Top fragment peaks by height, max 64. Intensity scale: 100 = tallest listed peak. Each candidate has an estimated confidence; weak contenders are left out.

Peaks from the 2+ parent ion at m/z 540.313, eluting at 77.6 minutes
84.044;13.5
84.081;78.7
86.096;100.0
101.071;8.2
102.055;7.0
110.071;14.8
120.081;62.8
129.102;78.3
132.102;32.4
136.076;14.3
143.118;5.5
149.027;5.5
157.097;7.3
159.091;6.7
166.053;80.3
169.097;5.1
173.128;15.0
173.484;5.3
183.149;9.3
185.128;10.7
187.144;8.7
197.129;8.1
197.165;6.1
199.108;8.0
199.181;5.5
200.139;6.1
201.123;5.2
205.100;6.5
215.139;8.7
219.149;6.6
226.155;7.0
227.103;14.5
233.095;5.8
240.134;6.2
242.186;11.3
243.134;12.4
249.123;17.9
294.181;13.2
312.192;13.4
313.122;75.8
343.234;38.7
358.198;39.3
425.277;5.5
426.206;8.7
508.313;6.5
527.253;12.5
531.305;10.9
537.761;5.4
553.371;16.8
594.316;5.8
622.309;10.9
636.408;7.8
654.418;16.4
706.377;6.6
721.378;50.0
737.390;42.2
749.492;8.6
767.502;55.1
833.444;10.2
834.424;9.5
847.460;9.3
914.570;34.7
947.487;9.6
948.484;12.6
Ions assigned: y1 +M[Oxidation] (166.053), y2 +F (313.122), y3 +I (426.206), y4 +T (527.253), y6 +PI (737.390), b2 +KL (242.186), b3 +T (343.234), b5 +PI (553.371), b6 +T (654.418), b7 +I (767.502), b8 +F (914.570), y1-CH4SO (102.055), y2-CH4SO (249.123), b6-H2O (636.408), b7-H2O (749.492), parent-CH4SO²⁺ (508.313), parent-H2O²⁺ (531.305), internal LT-CO (187.144), internal LT-H2O (197.129), internal TP (199.108), internal LT (215.139), internal LTP-H2O (294.181), internal LTP (312.192), internal LTPI (425.277), imm. K-NH3 (84.081), imm. L/I (86.096), imm. F (120.081)
Sequences that fit:
1. KLTPITIFM[Oxidation] - confident
Chemical formula: C51H86N10O13S; Theoretical neutral mass: 1078.6097 Da; Share of listed intensity explained: 61%; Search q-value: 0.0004; Precursor neutral mass: 1078.611 Da

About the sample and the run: Organism(s): Homo sapiens. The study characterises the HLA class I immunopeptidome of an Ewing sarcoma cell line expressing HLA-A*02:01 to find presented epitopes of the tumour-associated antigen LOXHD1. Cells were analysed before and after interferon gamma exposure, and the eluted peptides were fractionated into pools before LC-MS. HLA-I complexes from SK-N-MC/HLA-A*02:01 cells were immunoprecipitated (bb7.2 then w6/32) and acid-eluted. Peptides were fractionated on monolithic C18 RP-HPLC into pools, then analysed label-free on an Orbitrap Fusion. Conditions of this sample: run type: fraction series; strain: SK-N-MC expressing HLA-A*02:01; material: cells; health: Ewing sarcoma; treatment: interferon gamma; dose: 100 IU/mL; time: 24 h; extract: HLA class I peptides (bb7.2 immunoprecipitation); fraction: 8. No protease was used to prepare these peptides. Instrument = Orbitrap Fusion; fragmentation = HCD.